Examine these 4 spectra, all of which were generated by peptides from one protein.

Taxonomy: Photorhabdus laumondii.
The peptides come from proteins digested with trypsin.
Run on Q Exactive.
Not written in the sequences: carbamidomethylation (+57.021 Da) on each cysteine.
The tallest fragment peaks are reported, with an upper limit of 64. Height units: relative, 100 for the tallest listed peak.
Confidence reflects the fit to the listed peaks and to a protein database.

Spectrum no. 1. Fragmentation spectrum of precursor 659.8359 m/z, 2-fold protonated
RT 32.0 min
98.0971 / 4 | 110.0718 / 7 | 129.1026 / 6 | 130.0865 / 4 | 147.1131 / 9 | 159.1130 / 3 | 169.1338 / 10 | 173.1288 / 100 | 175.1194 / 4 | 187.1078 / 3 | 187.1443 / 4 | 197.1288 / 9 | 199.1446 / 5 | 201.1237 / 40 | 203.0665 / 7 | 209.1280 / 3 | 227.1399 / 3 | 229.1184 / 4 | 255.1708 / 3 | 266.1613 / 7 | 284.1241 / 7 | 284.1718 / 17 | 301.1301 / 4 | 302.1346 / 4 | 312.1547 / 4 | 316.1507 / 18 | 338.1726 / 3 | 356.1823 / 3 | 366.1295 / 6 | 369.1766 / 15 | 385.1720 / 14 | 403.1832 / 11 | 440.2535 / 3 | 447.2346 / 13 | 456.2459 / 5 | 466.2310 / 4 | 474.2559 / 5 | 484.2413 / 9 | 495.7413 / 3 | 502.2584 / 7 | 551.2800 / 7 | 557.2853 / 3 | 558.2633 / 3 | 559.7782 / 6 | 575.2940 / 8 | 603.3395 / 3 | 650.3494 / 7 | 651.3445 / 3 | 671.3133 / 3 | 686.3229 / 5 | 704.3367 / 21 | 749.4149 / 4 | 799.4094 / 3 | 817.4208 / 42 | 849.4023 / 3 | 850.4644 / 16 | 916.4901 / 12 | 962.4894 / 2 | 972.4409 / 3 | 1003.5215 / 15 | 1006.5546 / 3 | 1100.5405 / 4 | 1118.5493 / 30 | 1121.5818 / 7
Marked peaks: 110.0718 is H immonium, 129.1026 is y1-H2O, 130.0865 is y1-NH3, 147.1131 is y1, 159.1130 is int. SV-CO, 173.1288 is a2, 187.1078 is int. SV, 201.1237 is b2, 203.0665 is int. DS, 229.1184 is int. LD, 266.1613 is y2-H2O, 284.1241 is int. DSV-H2O, 284.1718 is y2, 301.1301 is int. YH, 302.1346 is int. DSV, 316.1507 is b3, 385.1720 is b4-H2O, 403.1832 is b4, 447.2346 is y3, 484.2413 is b5-H2O, 557.2853 is y4-H2O, 558.2633 is y4-NH3, 559.7782 is y9++, 575.2940 is y4, 686.3229 is y5-H2O, 704.3367 is y5, 799.4094 is y6-H2O, 817.4208 is y6, 916.4901 is y7, 1003.5215 is y8, 1100.5405 is y9-H2O, 1118.5493 is y9
Candidates:
- SLDSVIEQYHK | 0.99

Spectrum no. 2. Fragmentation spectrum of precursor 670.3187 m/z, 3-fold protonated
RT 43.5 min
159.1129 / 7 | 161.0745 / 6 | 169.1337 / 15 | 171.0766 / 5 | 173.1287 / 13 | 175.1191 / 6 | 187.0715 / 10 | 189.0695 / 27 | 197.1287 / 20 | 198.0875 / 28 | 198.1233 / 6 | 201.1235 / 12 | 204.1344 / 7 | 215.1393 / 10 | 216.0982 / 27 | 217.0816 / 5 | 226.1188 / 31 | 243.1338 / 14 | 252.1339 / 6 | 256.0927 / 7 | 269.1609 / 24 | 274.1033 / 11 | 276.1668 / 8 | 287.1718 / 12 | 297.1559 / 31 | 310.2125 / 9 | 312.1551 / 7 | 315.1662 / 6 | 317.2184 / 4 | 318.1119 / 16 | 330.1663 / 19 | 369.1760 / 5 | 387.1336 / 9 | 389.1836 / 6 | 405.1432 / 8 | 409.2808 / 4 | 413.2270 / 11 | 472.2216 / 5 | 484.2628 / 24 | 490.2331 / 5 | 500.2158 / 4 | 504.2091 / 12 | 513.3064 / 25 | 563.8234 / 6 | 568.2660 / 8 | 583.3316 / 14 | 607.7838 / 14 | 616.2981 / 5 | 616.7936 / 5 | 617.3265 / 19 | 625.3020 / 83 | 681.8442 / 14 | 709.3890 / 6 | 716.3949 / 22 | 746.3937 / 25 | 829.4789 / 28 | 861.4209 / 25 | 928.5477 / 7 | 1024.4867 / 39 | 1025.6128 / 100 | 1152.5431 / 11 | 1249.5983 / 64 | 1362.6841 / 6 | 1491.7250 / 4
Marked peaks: 161.0745 is a2, 173.1287 is int. SI-CO, 175.1191 is y1, 187.0715 is int. GE, 189.0695 is b2, 198.1233 is int. PQ-CO, 201.1235 is int. SI, 215.1393 is int. IE-CO, 217.0816 is int. ES, 226.1188 is int. PQ, 243.1338 is int. IE, 256.0927 is int. GES-H2O, 274.1033 is int. GES, 276.1668 is y2, 312.1551 is int. ESI-H2O, 318.1119 is b3, 330.1663 is int. ESI, 387.1336 is b4-H2O, 389.1836 is int. PQY, 405.1432 is b4, 413.2270 is y3, 484.2628 is y4, 500.2158 is b5-H2O, 504.2091 is int. PQYD, 568.2660 is y9-NH3++, 583.3316 is y5, 616.2981 is y10-H2O++, 616.7936 is y10-NH3++, 625.3020 is y10++, 681.8442 is y11++, 746.3937 is y6, 861.4209 is y7, 1024.4867 is y8, 1152.5431 is y9, 1249.5983 is y10, 1362.6841 is y11, 1491.7250 is y12
Candidates:
- MGESIELPQYDYVAHTR | 0.99
Another precursor seems to contribute: GASVPVIVGNELGK (2+), giving 204.1344 is y2, 216.0982 is b3, 315.1662 is b4, 317.2184 is y3, 617.3265 is y6, 716.3949 is y7, 829.4789 is y8, 928.5477 is y9, 1025.6128 is y10

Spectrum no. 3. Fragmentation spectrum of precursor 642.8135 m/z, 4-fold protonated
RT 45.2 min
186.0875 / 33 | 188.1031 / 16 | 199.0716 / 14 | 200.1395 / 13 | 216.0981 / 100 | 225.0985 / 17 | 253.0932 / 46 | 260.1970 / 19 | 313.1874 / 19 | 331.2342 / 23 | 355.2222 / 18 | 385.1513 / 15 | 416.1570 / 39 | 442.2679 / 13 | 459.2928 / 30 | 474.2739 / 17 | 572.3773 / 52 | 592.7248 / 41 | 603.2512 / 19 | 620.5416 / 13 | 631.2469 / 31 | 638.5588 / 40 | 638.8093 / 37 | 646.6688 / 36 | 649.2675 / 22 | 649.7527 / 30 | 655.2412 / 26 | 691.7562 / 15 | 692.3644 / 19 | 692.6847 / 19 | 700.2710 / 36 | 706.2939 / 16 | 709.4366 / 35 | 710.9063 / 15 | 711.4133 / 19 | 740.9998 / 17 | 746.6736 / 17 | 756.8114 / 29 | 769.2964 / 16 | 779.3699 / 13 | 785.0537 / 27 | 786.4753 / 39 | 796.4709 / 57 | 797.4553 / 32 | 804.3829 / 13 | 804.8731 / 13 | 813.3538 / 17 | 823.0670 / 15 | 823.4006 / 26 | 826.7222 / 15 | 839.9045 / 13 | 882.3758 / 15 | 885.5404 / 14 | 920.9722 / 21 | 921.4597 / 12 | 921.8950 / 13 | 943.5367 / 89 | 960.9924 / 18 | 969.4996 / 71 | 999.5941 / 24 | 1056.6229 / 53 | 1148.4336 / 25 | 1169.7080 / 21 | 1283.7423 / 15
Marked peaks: 188.1031 is a2, 199.0716 is b2-NH3, 216.0981 is b2, 225.0985 is int. SH, 253.0932 is int. DH, 260.1970 is y2, 313.1874 is int. LQA, 331.2342 is y3, 355.2222 is y6++, 416.1570 is int. YDH, 442.2679 is y4-NH3, 459.2928 is y4, 474.2739 is y12+++, 572.3773 is y5, 603.2512 is a5, 631.2469 is b5, 638.5588 is prec-NH3++++, 638.8093 is prec-NH3++++ iso1, 646.6688 is y17+++, 655.2412 is int. PSSMDH, 691.7562 is b12-NH3++, 700.2710 is b12++, 709.4366 is y6, 710.9063 is y12++, 711.4133 is y12++ iso1, 746.6736 is b19+++, 756.8114 is b13++, 785.0537 is y20+++, 796.4709 is y7, 813.3538 is b14++, 823.0670 is y21+++, 823.4006 is y21+++ iso1, 920.9722 is y16++, 921.4597 is y16++ iso1, 921.8950 is b16-NH3++, 943.5367 is y8, 960.9924 is y17-NH3++, 969.4996 is y17++, 1056.6229 is y9, 1148.4336 is b10, 1169.7080 is y10, 1283.7423 is y11
Candidates:
- TNYDHPSSMDHNLLFSHLQALK | 0.99

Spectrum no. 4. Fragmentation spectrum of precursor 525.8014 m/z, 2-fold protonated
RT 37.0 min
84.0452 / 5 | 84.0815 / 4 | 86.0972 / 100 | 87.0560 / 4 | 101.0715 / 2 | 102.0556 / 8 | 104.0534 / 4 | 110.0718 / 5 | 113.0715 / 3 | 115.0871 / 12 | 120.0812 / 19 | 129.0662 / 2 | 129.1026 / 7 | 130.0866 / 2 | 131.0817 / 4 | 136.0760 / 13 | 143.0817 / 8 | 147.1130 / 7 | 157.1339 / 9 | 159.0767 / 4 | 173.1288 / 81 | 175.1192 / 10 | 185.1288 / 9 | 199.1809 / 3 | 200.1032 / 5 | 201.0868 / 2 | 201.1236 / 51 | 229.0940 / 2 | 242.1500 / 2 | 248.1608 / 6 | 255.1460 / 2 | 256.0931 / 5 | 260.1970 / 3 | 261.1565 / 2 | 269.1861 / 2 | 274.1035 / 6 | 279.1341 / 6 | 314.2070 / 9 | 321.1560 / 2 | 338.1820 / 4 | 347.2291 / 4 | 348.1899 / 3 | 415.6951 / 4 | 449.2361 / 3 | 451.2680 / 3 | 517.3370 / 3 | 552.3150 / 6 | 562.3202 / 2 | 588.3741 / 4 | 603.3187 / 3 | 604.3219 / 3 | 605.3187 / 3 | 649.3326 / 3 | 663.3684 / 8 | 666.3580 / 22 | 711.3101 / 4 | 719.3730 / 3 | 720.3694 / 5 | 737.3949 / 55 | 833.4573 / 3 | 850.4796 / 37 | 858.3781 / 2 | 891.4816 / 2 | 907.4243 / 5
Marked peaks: 86.0972 is L/I immonium, 87.0560 is N immonium, 136.0760 is Y immonium, 157.1339 is int. IA-CO, 173.1288 is a2, 175.1192 is y1, 185.1288 is int. IA, 201.1236 is b2, 314.2070 is b3, 321.1560 is y2-NH3, 338.1820 is y2, 451.2680 is y3, 552.3150 is y4, 649.3326 is y5-NH3, 666.3580 is y5, 720.3694 is y6-NH3, 737.3949 is y6, 833.4573 is y7-NH3, 850.4796 is y7
Candidates:
- SLIANTLYR | 0.99

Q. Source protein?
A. Uridine kinase (udk, Q7N6J4).

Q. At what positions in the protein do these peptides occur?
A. SLIANTLYR (22-30), TNYDHPSSMDHNLLFSHLQALK (64-85), MGESIELPQYDYVAHTR (86-102), SLDSVIEQYHK (160-170).

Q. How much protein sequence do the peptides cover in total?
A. Of the 213 residues in the protein, the peptides cover 59, or 28%.